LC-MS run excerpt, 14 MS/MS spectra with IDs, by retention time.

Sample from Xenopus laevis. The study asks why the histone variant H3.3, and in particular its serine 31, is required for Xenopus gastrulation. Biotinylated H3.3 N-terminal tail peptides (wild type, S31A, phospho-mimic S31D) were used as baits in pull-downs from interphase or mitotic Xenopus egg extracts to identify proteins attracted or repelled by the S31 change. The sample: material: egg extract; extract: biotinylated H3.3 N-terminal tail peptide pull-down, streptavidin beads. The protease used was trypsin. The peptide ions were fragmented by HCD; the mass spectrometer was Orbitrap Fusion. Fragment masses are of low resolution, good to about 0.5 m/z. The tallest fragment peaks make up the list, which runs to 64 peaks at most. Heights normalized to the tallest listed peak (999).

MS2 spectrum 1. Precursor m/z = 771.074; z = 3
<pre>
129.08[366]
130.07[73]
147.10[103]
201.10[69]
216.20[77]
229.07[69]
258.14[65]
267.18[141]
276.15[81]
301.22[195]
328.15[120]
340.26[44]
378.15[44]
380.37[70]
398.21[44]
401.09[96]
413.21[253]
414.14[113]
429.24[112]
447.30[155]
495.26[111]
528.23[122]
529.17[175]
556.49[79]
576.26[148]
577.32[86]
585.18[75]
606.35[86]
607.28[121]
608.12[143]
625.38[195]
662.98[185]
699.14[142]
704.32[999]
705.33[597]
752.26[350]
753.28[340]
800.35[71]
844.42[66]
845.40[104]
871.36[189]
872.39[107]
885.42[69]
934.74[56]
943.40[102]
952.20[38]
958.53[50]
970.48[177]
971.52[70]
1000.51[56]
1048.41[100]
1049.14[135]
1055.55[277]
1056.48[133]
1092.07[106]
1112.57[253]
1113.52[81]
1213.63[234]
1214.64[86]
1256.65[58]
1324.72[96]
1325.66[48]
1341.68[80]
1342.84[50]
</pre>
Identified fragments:
129.08: y1-H2O
1055.55: y9
1112.57: y10
1213.63: y11
871.36: b8
970.48: b9
1056.48: y9 13C
528.23: y9²⁺
607.28: y11²⁺
872.39: b8 13C
1092.07: y20²⁺
845.40: y7
147.10: y1
1048.41: y19²⁺
1214.64: y11 13C
1113.52: y10 13C
1341.68: y12
216.20: b2
800.35: b7
971.52: b9 13C
885.42: y16²⁺
258.14: y2-NH3
1256.65: b12
934.74: y17²⁺
1000.51: y18²⁺
1342.84: y12 13C
958.53: y8
Rank 1: KSPMVEQAVQTGPLENQAQKK
Estimated probability: 0.99
Matched intensity: 36%
Backbone bonds with an ion: 14 of 20

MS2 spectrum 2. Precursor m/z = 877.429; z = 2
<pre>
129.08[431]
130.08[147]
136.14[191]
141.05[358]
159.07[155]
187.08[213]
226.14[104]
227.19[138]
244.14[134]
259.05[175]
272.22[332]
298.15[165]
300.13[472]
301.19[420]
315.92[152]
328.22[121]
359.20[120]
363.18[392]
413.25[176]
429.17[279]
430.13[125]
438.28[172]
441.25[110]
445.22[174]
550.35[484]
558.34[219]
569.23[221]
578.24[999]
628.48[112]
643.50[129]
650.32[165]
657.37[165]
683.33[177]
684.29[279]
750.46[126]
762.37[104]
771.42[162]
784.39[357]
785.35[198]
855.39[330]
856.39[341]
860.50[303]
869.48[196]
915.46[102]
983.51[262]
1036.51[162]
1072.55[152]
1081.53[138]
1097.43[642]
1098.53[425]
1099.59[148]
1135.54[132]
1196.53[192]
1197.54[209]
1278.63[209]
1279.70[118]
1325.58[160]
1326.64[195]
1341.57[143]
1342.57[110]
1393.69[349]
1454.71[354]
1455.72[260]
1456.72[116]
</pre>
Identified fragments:
1097.43: y10
300.13: b2
1098.53: y10 13C
784.39: y7
1454.71: y13
272.22: a2
855.39: y8
429.17: b3
983.51: y9
1455.72: y13 13C
569.23: y5
558.34: b4
187.08: y2
785.35: y7 13C
1196.53: y11
683.33: y6
413.25: y4
657.37: b5
298.15: y3-H2O
771.42: b6
1325.58: y12
159.07: immonium W
1341.57: b11
1342.57: b11 13C
Rank 1: IWEEVNQATNRPEAP
Estimated probability: 0.99
Matched intensity: 41%
Backbone bonds with an ion: 11 of 14

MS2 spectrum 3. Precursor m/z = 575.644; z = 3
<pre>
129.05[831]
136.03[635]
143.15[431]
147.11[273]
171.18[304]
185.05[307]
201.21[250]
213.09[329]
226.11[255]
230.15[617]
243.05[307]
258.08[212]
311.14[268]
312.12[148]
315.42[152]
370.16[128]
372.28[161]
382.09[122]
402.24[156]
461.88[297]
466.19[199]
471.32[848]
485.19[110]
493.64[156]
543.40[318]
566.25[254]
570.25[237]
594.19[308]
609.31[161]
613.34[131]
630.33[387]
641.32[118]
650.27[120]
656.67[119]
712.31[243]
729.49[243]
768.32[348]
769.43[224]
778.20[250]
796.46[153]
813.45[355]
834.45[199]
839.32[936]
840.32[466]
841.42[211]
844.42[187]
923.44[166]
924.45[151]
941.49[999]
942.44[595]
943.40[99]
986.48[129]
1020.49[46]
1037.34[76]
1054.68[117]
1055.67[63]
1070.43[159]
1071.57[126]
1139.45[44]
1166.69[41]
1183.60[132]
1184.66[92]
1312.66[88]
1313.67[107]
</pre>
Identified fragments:
941.49: y8
471.32: y8²⁺
129.05: y1-H2O
942.44: y8 13C
143.15: a2
630.33: y5
813.45: y14²⁺
171.18: b2
147.11: y1
778.20: y13²⁺
729.49: y6
844.42: y7
402.24: y3
1183.60: y10
613.34: y5-NH3
656.67: y11²⁺
1054.68: y9
1184.66: y10 13C
1312.66: y11
1055.67: y9 13C
1166.69: y10-NH3
Rank 1: VANQEELPDVLDRVK
Estimated probability: 0.99
Matched intensity: 40%
Backbone bonds with an ion: 11 of 14
Organism: Xenopus laevis

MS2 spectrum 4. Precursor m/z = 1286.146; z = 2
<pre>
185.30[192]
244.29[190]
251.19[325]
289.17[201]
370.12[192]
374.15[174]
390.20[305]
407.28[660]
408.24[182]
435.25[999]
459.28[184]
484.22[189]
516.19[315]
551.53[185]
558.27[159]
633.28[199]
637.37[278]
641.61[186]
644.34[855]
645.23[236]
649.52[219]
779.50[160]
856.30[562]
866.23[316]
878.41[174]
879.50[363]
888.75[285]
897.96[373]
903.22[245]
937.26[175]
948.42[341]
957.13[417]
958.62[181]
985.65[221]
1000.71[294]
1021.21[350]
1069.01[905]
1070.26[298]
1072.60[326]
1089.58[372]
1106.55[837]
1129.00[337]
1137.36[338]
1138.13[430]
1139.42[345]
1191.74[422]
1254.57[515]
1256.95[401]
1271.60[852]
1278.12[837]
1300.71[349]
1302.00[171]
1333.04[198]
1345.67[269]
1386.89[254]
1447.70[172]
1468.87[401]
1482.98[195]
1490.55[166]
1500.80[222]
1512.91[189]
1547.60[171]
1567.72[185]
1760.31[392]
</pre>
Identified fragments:
435.25: b4
1069.01: y18²⁺
644.34: y5
1271.60: y11
1278.12: precursor-NH3²⁺
407.28: a4
856.30: y7
1300.71: b11
1137.36: y19²⁺
1072.60: b9
1386.89: y12
645.23: y5 13C
289.17: y2
185.30: b2
Rank 1: ALLHPYFDDLDKSSLPDNQIRN
Estimated probability: 0.99
Matched intensity: 35%
Backbone bonds with an ion: 9 of 21
Organism: Xenopus laevis

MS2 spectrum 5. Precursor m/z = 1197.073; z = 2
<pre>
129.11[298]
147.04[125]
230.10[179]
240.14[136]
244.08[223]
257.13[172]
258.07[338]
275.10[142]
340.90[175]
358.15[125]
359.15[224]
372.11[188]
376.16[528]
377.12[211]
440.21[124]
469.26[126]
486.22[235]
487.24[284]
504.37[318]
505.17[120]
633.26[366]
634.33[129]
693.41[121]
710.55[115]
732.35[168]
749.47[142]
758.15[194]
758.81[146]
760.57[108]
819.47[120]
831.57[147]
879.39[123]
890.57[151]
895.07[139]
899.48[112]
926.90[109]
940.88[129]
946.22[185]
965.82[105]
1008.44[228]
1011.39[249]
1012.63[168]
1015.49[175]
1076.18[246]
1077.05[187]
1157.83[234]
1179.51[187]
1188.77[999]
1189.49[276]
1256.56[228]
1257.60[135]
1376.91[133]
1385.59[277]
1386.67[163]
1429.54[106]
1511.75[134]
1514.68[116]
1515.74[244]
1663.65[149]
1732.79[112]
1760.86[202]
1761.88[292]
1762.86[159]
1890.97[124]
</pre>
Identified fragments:
376.16: y3
633.26: y5
258.07: y2-NH3
504.37: y4
129.11: y1-H2O
1761.88: y14-H2O
487.24: y4-NH3
1385.59: b11
1011.39: y16²⁺
1076.18: y17²⁺
486.22: y4-H2O
1256.56: b10
1008.44: y8
359.15: y3-NH3
1760.86: b14
372.11: b3
257.13: y2-H2O
732.35: y6
1386.67: b11 13C
1762.86: y14-H2O 13C
890.57: y14²⁺
831.57: b13²⁺
275.10: y2
1257.60: b10 13C
634.33: y5 13C
358.15: y3-H2O
147.04: y1
879.39: y7
693.41: b11²⁺
505.17: y4 13C
1514.68: b12
1732.79: a14
899.48: b7
Rank 1: LEELEERDLEEEFVEQTQK
Estimated probability: 0.99
Matched intensity: 54%
Backbone bonds with an ion: 13 of 18

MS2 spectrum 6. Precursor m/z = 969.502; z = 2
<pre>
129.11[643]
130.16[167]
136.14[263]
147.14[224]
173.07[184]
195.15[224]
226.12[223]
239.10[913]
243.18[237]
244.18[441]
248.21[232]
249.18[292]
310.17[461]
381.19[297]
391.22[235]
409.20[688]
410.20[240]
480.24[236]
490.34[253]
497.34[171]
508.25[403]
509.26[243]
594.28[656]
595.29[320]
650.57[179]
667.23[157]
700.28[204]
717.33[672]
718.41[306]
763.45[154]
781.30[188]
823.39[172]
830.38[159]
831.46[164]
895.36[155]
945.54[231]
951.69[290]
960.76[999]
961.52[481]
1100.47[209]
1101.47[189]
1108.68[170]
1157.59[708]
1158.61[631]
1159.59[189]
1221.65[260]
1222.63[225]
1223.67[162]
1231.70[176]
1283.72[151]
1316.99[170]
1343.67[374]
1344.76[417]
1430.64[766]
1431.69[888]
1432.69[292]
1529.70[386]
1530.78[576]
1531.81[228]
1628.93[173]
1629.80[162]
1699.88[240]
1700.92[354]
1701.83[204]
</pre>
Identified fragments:
960.76: precursor-H2O²⁺
239.10: b2
1430.64: y13
1157.59: y11
409.20: b4
717.33: y6
1158.61: y11 13C
310.17: b3
508.25: b5
1529.70: y14
1343.67: y12
718.41: y6 13C
381.19: a4
1221.65: b12
490.34: b5-H2O
1699.88: y16
410.20: b4 13C
480.24: a5
391.22: b4-H2O
1222.63: b12 13C
1100.47: y10
700.28: y6-NH3
781.30: b7
1628.93: y15
1108.68: b11
1629.80: y15 13C
830.38: y7
895.36: b9
763.45: b7-H2O
Rank 1: HTAVVSWGGVNIPNSPFR
Estimated probability: 0.99
Matched intensity: 52%
Backbone bonds with an ion: 10 of 17

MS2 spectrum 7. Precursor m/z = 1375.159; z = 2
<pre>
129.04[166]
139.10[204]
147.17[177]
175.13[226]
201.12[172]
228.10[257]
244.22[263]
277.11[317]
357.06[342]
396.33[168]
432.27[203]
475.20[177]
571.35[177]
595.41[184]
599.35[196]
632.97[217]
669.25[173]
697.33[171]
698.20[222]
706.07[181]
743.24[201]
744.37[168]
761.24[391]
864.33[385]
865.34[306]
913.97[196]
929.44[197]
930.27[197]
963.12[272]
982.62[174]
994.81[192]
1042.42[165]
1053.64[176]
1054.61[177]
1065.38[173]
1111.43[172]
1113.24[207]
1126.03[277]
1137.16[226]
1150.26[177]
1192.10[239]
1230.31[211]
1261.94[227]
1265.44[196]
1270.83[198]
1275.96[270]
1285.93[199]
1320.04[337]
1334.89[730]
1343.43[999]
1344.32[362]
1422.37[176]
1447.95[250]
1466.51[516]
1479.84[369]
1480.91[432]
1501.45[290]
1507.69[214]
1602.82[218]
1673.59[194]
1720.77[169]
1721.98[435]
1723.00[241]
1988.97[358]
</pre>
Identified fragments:
1721.98: y15
761.24: b6
864.33: y7
1988.97: y18
357.06: b3-H2O
228.10: b2
1723.00: y15 13C
175.13: y1
1602.82: y14-H2O
1507.69: y13
432.27: y3
743.24: b6-H2O
929.44: b8
1265.44: y11
1111.43: b10-H2O
Rank 1: NIM(ox)EKEPAVTIEIDATNPGYDAWR
Estimated probability: 0.90
Matched intensity: 25%
Backbone bonds with an ion: 9 of 23
Organism: Xenopus laevis

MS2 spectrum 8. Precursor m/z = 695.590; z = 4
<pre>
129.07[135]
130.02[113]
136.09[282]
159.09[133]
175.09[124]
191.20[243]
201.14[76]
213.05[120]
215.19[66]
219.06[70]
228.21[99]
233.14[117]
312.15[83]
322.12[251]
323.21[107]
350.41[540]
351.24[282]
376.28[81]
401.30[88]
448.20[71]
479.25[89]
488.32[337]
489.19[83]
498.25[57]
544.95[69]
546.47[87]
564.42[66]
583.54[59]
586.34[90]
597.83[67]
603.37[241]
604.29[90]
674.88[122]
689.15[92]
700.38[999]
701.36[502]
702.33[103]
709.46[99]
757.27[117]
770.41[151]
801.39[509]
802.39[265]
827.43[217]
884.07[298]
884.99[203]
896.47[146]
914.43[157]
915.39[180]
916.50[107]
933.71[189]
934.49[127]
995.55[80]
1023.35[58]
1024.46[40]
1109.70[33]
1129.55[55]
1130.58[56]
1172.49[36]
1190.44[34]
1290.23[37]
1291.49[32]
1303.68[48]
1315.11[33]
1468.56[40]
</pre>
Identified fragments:
700.38: y6
801.39: y7
701.36: y6 13C
488.32: y4
884.07: b14²⁺
136.09: immonium Y
802.39: y7 13C
322.12: a2
603.37: y5
933.71: b15²⁺
914.43: y8
770.41: b12²⁺
896.47: y8-H2O
159.09: immonium W
175.09: y1
604.29: y5 13C
586.34: y5-NH3
479.25: b3
401.30: y7²⁺
489.19: y4 13C
995.55: y9-H2O
564.42: y10²⁺
1468.56: b11
1190.44: b9-H2O
1109.70: y10-H2O
Rank 1: YWEGEYHKDMEALNVLTPDVLTR
Estimated probability: 0.99
Matched intensity: 55%
Backbone bonds with an ion: 11 of 22

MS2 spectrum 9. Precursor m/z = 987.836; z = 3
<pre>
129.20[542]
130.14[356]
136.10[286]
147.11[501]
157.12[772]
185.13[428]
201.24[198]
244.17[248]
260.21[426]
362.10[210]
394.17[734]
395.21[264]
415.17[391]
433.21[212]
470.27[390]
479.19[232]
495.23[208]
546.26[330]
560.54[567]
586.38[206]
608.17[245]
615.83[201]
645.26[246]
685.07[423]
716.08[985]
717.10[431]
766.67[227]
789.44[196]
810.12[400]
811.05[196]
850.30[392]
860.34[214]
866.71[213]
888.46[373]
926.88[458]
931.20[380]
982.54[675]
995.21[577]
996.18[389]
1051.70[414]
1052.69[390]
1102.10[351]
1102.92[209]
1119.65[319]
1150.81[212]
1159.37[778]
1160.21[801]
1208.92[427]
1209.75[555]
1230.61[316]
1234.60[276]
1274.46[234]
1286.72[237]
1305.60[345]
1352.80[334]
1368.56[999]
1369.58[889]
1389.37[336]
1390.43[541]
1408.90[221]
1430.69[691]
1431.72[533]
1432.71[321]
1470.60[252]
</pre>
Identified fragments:
716.08: b13²⁺
1159.37: y20²⁺
157.12: a2
1430.69: y12 or b13
995.21: y17²⁺
560.54: y9²⁺
147.11: y1
185.13: b2
1208.92: y21²⁺
260.21: y2
1051.70: y18²⁺
810.12: y14²⁺
415.17: b4
931.20: y16²⁺
888.46: y23³⁺
1102.10: y19²⁺
1389.37: y24²⁺
546.26: b5
1119.65: y9
1230.61: b11
1234.60: y10
645.26: b6
1274.46: y22²⁺
766.67: y13²⁺ or b14²⁺
860.34: b8
866.71: y15²⁺
615.83: b11²⁺
789.44: y6
Rank 1: ALDDMVNTLKEISTPVDTNDRELMLK
Estimated probability: 0.99
Matched intensity: 45%
Backbone bonds with an ion: 17 of 25

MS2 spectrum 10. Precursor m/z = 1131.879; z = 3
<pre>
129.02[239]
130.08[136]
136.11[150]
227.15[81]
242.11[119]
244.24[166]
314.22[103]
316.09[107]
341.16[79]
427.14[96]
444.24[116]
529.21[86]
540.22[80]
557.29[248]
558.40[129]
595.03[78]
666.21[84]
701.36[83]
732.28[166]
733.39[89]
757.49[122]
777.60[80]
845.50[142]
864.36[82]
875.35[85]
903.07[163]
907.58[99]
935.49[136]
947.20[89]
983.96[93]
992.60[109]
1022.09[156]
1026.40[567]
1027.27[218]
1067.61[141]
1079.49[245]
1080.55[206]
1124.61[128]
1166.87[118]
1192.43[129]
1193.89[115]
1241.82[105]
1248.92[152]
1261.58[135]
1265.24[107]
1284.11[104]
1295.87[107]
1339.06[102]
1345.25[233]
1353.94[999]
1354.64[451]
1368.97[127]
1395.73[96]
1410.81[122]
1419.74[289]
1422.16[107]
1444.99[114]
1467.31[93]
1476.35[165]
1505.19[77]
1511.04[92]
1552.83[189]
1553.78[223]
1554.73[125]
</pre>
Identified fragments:
1353.94: y24²⁺
557.29: b5
1079.49: y10
1553.78: b28²⁺
1080.55: y10 13C
732.28: y7
1248.92: y22²⁺
845.50: y8
1261.58: b11
444.24: b4
992.60: y9
316.09: b3
427.14: b4-NH3
733.39: y7 13C
Rank 1: SDLQLMPLSFEKDDDSNEHISFITAASNLR
Estimated probability: 0.90
Matched intensity: 30%
Backbone bonds with an ion: 11 of 29

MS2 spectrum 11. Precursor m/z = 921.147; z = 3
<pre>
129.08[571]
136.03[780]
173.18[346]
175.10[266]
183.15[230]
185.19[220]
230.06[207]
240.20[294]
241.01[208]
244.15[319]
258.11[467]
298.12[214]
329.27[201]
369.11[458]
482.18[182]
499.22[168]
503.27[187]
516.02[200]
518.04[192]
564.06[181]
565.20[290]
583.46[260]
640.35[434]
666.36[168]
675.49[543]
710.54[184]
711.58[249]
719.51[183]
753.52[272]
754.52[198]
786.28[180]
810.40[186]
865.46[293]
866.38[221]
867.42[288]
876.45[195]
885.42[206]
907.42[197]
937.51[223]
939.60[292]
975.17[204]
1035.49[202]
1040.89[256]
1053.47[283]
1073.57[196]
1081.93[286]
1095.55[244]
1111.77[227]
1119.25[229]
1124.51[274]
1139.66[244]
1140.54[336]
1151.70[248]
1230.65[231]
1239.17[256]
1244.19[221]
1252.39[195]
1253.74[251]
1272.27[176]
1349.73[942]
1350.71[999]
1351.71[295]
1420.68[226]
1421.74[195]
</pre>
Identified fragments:
1350.71: y12 13C
1349.73: y12
675.49: y12²⁺
258.11: b2
369.11: b3-NH3
640.35: y5
244.15: y2-H2O
865.46: y16-H2O²⁺
867.42: b7-H2O
1081.93: y19²⁺
1124.51: b9-H2O
753.52: y6
175.10: y1
1139.66: y10
1420.68: y13
937.51: y8
230.06: a2
885.42: b7
1421.74: y13 13C
503.27: y4
810.40: y15²⁺
482.18: b4-NH3
786.28: b6
666.36: y12-H2O²⁺
499.22: b4
Rank 1: QEQLTWVEQAQAPISDALIHQLSR
Estimated probability: 0.99
Matched intensity: 45%
Backbone bonds with an ion: 14 of 23
Organism: Xenopus laevis

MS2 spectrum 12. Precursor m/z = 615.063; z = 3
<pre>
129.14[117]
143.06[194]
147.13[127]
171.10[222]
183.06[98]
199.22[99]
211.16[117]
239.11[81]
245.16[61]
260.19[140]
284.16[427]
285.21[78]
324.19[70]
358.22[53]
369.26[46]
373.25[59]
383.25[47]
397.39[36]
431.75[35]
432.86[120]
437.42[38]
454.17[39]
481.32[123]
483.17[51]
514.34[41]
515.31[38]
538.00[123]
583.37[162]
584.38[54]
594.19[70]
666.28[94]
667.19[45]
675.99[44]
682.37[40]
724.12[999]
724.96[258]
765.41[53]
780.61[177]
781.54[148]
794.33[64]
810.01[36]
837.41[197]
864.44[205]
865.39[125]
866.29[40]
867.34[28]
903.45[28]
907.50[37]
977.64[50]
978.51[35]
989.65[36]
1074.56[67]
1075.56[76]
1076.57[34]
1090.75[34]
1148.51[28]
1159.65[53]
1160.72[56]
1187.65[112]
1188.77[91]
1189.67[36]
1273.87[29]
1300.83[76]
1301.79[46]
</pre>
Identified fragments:
724.12: y13²⁺
284.16: b3
171.10: b2
837.41: y15²⁺
143.06: a2
780.61: y14²⁺
583.37: y5
781.54: y7
260.19: y2
147.13: y1
129.14: y1-H2O
199.22: b4²⁺
373.25: y3
584.38: y5 13C
682.37: y6
397.39: b4
Rank 1: GLLLPSRLPDVVPLILK
Estimated probability: 0.99
Matched intensity: 50%
Backbone bonds with an ion: 9 of 16

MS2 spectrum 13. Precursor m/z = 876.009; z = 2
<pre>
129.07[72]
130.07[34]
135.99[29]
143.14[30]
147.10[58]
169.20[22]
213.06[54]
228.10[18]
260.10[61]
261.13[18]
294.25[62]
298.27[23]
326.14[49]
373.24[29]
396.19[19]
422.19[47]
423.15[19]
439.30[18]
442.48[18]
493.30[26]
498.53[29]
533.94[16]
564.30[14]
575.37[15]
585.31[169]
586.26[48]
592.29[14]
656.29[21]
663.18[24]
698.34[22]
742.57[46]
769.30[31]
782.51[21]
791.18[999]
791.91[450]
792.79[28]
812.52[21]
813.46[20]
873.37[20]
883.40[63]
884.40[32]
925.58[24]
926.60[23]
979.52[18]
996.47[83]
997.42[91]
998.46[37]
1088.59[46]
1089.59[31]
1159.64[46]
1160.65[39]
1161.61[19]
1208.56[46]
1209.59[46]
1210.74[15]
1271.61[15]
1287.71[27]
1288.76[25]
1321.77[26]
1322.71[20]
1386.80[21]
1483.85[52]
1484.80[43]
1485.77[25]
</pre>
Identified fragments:
791.18: y14²⁺
585.31: y5
129.07: y1-H2O
260.10: y2
147.10: y1
1483.85: y13
586.26: y5 13C
1088.59: y9
742.57: y13²⁺
1159.64: y10
1484.80: y13 13C
1160.65: y10 13C
1089.59: y9 13C
143.14: a2
135.99: immonium Y
373.24: y3
1287.71: y11
1288.76: y11 13C
925.58: y8
698.34: y6
1386.80: y12
812.52: y7
575.37: b6-NH3
592.29: b6
Rank 1: GLPPVQAYLNIPDIIK
Estimated probability: 0.99
Matched intensity: 54%
Backbone bonds with an ion: 13 of 15
Organism: Xenopus laevis

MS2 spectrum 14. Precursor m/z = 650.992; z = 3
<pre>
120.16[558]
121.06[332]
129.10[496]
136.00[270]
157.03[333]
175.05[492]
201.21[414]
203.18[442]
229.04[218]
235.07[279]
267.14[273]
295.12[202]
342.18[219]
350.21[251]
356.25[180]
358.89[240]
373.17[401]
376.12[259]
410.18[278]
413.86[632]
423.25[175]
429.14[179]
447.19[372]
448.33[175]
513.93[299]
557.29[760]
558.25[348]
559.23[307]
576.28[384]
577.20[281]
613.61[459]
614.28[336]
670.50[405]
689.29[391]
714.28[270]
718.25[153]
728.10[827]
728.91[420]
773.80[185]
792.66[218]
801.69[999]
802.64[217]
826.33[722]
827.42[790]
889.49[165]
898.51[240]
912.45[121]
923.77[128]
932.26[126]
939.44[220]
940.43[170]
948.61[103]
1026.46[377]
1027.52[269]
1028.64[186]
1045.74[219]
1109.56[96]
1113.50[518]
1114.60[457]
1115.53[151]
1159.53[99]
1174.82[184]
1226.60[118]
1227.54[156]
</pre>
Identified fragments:
801.69: y14²⁺
728.10: y13²⁺
557.29: y10²⁺
826.33: y7
413.86: y7²⁺
120.16: immonium F
1113.50: y10
175.05: y1
613.61: y11²⁺
1114.60: y10 13C
670.50: y12²⁺
373.17: y3-NH3
689.29: y6
576.28: y5
1026.46: y9
447.19: y4
157.03: y1-H2O
513.93: y9²⁺
1027.52: y9 13C
350.21: b3
939.44: y8
429.14: y4-H2O
940.43: y8 13C
932.26: y16²⁺
1226.60: y11
Rank 1: SDFFDLLSSLHLEGQSR
Estimated probability: 0.99
Matched intensity: 52%
Backbone bonds with an ion: 13 of 16